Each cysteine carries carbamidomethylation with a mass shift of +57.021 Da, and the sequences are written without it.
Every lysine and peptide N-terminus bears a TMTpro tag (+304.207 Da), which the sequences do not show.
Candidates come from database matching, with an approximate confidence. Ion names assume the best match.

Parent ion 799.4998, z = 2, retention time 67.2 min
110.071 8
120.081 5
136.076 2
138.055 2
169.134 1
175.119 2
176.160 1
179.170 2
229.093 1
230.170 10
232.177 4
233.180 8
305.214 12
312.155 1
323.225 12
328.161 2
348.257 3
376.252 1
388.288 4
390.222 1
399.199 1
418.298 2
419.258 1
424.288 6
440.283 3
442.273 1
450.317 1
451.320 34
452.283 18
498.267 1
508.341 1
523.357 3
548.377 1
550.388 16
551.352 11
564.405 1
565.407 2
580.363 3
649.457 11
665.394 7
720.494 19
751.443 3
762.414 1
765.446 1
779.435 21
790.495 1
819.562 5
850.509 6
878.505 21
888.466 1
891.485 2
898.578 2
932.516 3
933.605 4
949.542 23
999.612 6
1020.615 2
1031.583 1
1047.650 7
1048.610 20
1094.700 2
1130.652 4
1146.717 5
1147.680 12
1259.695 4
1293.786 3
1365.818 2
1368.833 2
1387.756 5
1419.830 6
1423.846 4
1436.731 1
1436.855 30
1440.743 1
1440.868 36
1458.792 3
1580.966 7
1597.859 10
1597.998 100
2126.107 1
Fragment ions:
mz,ion
451.320,y1 +K
550.388,y2 +V
649.457,y3 +V
720.494,y4 +A
819.562,y5 +V
933.605,y6 +N
1047.650,y7 +N
1146.717,y8 +V
452.283,b1 +F
551.352,b2 +V
665.394,b3 +N
779.435,b4 +N
878.505,b5 +V
949.542,b6 +A
1048.610,b7 +V
1147.680,b8 +V
762.414,b4-NH3
932.516,b6-NH3
1031.583,b7-NH3
1130.652,b8-NH3
424.288,a1
523.357,a2
751.443,a4
850.509,a5
1020.615,a7
790.495,prec-H2O++
1597.998,prec
229.093,int. NN
328.161,int. VNN
399.199,int. NNVA
120.081,immonium F
305.214,intact tag
Possible peptides: {"FVNNVAVVK": 0.99}
Mass error: +0.1 ppm
Share of listed intensity explained: 65%
Bonds covered: 8 of 8
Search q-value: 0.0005
Protein's organism: Rattus norvegicus
Observed mass: 1596.985 Da

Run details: The sample comes from Rattus norvegicus. Sample conditions: material: hippocampus; time: aged (70 weeks old at start); tmt mix: ethanol gavage and water gavage rats; fraction: 5. Enzyme used for proteolysis: trypsin. Spectrometer: Q Exactive HF.